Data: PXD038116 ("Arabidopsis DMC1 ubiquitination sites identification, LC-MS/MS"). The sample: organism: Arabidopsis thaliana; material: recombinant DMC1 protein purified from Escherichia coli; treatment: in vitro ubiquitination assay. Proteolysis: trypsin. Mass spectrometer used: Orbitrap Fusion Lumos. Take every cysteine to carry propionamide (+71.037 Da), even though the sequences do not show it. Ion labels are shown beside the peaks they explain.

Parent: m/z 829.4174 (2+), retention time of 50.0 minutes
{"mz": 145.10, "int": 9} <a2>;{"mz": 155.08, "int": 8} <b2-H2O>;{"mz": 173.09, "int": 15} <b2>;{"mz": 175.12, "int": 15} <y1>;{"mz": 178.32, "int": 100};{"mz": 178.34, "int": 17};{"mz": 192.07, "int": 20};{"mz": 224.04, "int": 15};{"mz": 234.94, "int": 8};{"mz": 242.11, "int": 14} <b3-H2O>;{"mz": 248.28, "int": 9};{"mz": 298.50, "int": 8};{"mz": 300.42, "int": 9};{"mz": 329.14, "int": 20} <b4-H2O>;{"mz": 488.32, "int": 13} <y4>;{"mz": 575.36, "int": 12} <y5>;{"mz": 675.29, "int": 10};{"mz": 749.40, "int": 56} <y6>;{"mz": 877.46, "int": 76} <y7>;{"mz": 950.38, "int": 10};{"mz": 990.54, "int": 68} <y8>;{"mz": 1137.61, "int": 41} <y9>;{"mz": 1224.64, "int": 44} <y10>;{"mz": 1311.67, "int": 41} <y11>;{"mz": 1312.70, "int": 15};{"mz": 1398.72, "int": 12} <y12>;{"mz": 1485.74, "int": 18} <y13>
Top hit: ATSSSSFLQCSSIIR (confidence 0.99)
Formula: C69H116N20O25S
Calculated mass: 1656.8141 Da
Mass error: +3.7 ppm
Matched intensity: 68%
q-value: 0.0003
Precursor neutral mass: 1656.820 Da